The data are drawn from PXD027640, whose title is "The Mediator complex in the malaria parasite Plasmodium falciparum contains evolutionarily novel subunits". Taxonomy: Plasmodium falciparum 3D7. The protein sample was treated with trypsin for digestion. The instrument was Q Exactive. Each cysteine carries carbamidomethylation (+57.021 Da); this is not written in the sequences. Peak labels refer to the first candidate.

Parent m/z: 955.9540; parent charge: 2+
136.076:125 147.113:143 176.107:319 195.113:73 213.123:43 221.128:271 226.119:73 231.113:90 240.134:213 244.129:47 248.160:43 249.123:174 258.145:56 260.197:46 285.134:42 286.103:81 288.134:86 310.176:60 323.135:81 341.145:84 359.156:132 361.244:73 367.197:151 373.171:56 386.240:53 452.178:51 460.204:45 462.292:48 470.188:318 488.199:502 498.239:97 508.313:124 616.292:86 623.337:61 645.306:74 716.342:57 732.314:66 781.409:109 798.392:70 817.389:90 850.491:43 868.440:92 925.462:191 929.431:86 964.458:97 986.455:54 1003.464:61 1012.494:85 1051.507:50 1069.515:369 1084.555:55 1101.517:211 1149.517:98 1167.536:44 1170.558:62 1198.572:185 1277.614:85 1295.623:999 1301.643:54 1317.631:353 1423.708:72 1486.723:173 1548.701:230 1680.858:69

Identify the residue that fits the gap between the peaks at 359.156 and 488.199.
The interval measures 129.043 and matches glutamate (E), residue mass 129.043.

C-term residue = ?
Lysine, written K.

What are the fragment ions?
147.113 → y1 +K
310.176 → y2 +Y
367.197 → y3 +G
498.239 → y4 +M
645.306 → y5 +F
716.342 → y6 +A
817.389 → y7 +T
964.458 → y8 +F
1101.517 → y9 +H
1198.572 → y10 +P
1295.623 → y11 +P
1423.708 → y12 +K
1680.858 → y14 +KE
359.156 → b3 +DDK
488.199 → b4 +E
616.292 → b5 +K
1277.614 → y11-H2O
341.145 → b3-H2O
470.188 → b4-H2O
460.204 → a4
195.113 → internal-PP
221.128 → internal-FT-CO
231.113 → internal-FT-H2O
240.134 → internal-KE-H2O
244.129 → internal-DK
249.123 → internal-FT
258.145 → internal-KE
285.134 → internal-HF
373.171 → internal-DKE
386.240 → internal-KEK
136.076 → imm Y

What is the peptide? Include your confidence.
DDKEKPPHFTAFMGYK (confident)